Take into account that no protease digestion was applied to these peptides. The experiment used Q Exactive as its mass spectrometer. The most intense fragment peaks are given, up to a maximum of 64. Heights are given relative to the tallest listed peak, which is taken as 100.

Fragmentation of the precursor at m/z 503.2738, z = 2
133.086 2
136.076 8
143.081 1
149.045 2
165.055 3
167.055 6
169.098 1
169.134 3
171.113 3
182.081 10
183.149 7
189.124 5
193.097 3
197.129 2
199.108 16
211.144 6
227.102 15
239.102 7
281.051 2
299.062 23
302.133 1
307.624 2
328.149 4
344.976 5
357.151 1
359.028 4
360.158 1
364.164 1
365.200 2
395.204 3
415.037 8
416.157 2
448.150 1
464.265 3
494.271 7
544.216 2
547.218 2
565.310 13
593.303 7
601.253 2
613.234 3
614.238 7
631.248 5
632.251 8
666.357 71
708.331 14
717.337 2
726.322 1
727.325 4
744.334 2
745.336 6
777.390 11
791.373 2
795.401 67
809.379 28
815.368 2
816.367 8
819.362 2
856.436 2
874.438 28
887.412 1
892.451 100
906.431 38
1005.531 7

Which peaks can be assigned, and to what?
182.081 y1+ +Y | 239.102 y2+ +G | 395.204 y3+ +R | 494.271 y4+ +V | 565.310 y5+ +A | 666.357 y6+ +T | 795.401 y7+ +E | 892.451 y8+ +P | 211.144 b2+ +LP | 777.390 y7-H2O+ | 874.438 y8-H2O+ | 183.149 a2+ | 1005.531 parent+ | 171.113 internal AV | 199.108 internal PE-CO | 227.102 internal PE | 302.133 internal ETA | 328.149 internal PET | 136.076 Y immonium

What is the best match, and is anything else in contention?
LPETAVRGY, probability 99%
Probably co-isolated: VPTDEARAF (2+, m/z 503.26): 197.129 b2+ | 464.265 y4+ | 593.303 y5+ | 708.331 y6+ | 809.379 y7+ | 906.431 y8+